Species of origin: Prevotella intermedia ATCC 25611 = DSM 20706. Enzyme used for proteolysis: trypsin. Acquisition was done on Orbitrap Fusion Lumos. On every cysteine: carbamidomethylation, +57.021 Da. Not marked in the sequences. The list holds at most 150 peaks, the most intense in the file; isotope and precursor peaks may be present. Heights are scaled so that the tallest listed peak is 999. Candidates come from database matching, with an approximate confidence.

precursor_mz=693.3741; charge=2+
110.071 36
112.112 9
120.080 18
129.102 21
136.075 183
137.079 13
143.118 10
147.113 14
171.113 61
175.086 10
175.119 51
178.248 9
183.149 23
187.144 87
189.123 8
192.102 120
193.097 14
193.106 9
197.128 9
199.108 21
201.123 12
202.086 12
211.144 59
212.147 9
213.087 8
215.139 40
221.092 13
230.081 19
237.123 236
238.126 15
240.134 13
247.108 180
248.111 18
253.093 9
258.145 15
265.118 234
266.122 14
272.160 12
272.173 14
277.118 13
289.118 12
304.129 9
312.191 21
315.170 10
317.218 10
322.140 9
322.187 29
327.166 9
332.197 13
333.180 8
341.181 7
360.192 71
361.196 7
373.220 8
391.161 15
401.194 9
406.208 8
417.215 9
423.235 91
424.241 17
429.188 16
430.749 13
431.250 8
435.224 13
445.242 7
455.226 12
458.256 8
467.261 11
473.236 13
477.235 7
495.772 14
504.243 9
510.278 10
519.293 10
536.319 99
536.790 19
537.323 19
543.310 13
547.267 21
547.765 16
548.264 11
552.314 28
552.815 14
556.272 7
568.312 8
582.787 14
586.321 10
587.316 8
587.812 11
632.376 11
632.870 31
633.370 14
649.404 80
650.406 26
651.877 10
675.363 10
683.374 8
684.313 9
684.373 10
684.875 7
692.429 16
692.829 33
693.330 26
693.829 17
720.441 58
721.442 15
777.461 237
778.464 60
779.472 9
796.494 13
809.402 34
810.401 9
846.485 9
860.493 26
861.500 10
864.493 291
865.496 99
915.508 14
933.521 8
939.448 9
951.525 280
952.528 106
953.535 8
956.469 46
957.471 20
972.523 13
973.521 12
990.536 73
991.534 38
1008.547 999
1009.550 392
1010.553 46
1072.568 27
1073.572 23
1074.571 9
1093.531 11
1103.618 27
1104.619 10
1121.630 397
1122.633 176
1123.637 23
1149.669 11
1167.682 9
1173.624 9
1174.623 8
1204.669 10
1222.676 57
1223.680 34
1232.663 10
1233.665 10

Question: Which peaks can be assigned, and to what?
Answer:
ion	m/z
y1+	175.119
y2+	322.187
y3+	423.235
y4+	536.319
y5+	649.404
y6+	720.441
y7+	777.461
y8+	864.493
y9+	951.525
y10+	1008.547
y11+	1121.630
y12+	1222.676
b2+	265.118
b4+	435.224
y3-NH3+	406.208
y4-NH3+	519.293
y5-NH3+	632.376
y8-H2O+	846.485
y9-H2O+	933.521
y9-H2O++	467.261
y10-H2O+	990.536
y10-H2O++	495.772
y11-H2O+	1103.618
y11-H2O++	552.314
y12-H2O+	1204.669
b2-H2O+	247.108
b3-H2O+	360.192
b4-H2O+	417.215
b5-H2O+	504.243
a2+	237.123
parent-H2O++	684.373
internal IG-CO	143.118
internal IG	171.113
internal TI-CO	187.144
internal TI-H2O	197.128
internal TI	215.139
internal IGS-H2O	240.134
internal IGS	258.145
internal TIG	272.160
F immonium	120.080
Y immonium	136.075
Y immonium isotope	137.079
a2+ isotope	238.126
b2-H2O+ isotope	248.111
b2+ isotope	266.122
b3-H2O+ isotope	361.196
y3+ isotope	424.241
y4+ isotope	537.323
y11-H2O++ isotope	552.815
y5+ isotope	650.406
parent-H2O++ isotope	684.875
y6+ isotope	721.442
y7+ isotope	778.464
y7+ 2nd isotope	779.472
y8+ isotope	865.496
y9+ isotope	952.528
y9+ 2nd isotope	953.535
y10-H2O+ isotope	991.534
y10+ isotope	1009.550
y10+ 2nd isotope	1010.553
y11-H2O+ isotope	1104.619
y11+ isotope	1122.633
y11+ 2nd isotope	1123.637
y12+ isotope	1223.680

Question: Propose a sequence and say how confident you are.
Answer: YTIGSSGALLTFR
Confidence in the match: 0.99

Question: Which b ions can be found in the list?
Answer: b2 and b4.

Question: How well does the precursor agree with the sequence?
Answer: Error in ppm: -1.0 (calculated m/z 693.3748).

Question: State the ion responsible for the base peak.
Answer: At m/z 1008.547: y10+, corresponding to the last 10 residues (GSSGALLTFR), charge 1+.

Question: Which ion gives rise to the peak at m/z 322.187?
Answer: m/z 322.187 is due to y2+, that is, the last 2 residues (FR), charge 1+.